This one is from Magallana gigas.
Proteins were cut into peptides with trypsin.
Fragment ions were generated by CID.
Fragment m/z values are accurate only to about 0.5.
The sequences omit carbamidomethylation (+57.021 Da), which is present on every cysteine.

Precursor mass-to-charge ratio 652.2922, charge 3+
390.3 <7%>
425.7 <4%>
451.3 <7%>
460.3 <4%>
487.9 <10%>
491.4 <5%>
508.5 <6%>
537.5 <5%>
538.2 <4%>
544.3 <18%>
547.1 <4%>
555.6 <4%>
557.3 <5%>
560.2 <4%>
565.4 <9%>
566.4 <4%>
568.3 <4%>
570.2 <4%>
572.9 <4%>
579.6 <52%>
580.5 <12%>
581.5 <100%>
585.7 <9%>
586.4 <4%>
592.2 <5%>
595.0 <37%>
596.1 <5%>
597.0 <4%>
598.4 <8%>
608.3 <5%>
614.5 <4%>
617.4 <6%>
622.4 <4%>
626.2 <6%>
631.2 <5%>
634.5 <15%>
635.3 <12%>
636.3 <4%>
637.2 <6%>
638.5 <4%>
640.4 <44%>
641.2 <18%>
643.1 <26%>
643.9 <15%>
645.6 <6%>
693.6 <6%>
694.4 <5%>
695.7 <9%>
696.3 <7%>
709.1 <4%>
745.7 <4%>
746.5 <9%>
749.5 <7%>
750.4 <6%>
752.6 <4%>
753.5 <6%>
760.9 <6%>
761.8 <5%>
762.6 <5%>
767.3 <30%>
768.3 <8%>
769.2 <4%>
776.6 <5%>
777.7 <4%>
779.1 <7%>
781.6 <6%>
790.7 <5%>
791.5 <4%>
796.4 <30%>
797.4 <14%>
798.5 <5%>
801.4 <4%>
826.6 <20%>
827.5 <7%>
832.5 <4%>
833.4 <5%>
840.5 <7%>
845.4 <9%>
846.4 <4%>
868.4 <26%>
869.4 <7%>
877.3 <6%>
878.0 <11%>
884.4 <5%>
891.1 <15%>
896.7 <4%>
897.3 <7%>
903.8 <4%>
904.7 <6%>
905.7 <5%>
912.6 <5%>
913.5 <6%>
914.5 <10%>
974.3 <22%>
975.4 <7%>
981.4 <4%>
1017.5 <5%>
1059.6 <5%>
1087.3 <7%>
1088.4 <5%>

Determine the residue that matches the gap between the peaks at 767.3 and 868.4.
Observed difference: 101.1. Matching residue: threonine (T). Residue mass: 101.0.

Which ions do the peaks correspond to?
b13^2 (595.0); y14-H2O^2 (796.4); y6 (767.3); y7 (868.4); b11 (974.3); b17^2 (826.6); b12^2 (544.3); b18^2 (891.1); b11^2 (487.9); y4 (565.4); b10 (845.4); b15^2 (695.7); b9 (746.5); y6 isotope (768.3); y7 isotope (869.4); b11 isotope (975.4); y4 isotope (566.4); b10 isotope (846.4); y8 (981.4)

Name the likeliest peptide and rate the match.
SGGGSADDVVELTDSNFER (very strong, 99%)

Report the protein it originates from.
protein disulfide-isomerase (A0A8W8MXV3), residues 170 to 188 (shared; other genes: 4).